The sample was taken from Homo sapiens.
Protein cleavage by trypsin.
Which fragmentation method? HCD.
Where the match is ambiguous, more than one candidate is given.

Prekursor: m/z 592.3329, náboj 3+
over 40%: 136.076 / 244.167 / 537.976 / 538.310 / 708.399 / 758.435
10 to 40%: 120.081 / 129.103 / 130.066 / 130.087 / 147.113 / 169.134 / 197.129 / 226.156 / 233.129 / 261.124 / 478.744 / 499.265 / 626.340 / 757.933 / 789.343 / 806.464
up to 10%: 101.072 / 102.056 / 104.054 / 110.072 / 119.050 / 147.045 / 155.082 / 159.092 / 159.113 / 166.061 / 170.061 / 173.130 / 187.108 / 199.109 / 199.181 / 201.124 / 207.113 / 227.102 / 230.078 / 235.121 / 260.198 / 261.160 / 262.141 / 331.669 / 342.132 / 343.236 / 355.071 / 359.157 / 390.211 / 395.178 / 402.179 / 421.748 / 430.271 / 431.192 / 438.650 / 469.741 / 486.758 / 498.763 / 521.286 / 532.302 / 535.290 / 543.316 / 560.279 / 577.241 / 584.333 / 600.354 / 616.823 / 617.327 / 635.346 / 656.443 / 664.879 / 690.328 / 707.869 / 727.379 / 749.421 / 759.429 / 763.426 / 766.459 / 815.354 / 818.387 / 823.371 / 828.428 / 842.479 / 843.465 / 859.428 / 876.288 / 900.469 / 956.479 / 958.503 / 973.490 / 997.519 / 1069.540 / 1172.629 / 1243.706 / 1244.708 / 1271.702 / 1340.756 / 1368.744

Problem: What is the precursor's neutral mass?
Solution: Result 1773.977 Da; calc: (m/z − 1.00728) × 3.

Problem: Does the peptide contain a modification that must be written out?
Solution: No modifications to list.

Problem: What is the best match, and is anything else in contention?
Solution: YPVSSREATQILSVPK
Probability: 99%

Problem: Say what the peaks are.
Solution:
101.07 → imm(Q)
102.06 → imm(E)
129.10 → y1-H2O
130.09 → y1-NH3
136.08 → imm(Y)
147.11 → y1
226.16 → y2-H2O
233.13 → a2
244.17 → y2
261.12 → b2
343.24 → y3
430.27 → y4
537.98 → y15^3+
538.31 → y15^3+ 13C
543.32 → y10^2+
560.28 → b10^2+
616.82 → b11^2+
617.33 → b11^2+ 13C
656.44 → y6
664.88 → y12^2+
707.87 → b13-H2O^2+
708.40 → y13^2+
749.42 → y14-NH3^2+
757.93 → y14^2+
758.44 → y14^2+ 13C
806.46 → y15^2+
973.49 → b9-H2O